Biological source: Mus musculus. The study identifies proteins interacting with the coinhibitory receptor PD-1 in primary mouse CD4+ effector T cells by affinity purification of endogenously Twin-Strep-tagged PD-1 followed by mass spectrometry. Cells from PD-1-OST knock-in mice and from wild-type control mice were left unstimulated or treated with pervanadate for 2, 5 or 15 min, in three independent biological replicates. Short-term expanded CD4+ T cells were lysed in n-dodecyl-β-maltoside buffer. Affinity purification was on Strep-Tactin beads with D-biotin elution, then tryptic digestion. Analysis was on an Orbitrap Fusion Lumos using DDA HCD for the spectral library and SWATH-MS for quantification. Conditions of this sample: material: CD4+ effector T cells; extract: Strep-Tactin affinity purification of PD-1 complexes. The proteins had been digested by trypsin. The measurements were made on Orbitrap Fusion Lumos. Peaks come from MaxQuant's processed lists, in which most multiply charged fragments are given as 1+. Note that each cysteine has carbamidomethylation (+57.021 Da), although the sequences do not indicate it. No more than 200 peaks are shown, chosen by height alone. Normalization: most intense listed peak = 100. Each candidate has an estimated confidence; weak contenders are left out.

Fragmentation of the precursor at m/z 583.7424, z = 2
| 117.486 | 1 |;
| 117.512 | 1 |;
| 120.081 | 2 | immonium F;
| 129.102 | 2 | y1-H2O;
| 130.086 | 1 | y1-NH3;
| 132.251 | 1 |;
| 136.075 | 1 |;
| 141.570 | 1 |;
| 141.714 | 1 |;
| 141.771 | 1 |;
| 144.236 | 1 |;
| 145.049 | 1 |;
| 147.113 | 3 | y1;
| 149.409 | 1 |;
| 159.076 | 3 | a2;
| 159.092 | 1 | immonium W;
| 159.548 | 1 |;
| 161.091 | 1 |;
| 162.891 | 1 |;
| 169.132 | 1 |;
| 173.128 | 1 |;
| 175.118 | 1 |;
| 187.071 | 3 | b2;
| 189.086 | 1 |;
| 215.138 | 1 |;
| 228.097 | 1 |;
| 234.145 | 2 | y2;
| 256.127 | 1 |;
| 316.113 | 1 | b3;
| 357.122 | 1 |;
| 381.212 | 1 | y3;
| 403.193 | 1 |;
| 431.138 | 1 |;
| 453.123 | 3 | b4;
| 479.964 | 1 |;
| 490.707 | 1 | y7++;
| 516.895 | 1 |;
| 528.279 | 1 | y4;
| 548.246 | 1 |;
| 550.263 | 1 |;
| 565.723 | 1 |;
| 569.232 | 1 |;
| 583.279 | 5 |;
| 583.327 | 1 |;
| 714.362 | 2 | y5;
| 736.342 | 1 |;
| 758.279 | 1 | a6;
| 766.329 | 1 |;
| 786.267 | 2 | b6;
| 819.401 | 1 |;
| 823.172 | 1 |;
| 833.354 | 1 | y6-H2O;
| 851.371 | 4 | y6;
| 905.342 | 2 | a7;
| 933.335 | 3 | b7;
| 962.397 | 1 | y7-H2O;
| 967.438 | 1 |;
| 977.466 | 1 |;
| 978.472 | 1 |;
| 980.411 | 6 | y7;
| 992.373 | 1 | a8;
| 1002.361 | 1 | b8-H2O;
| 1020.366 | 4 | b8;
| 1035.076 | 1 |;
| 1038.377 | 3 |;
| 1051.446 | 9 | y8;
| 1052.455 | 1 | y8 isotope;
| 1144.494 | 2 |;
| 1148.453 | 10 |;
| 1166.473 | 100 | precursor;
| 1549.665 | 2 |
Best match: DAEDWFFSK, carrying a sodium ion in place of a proton (+21.982 Da) at an undetermined site
Reliability: fairly high, 90%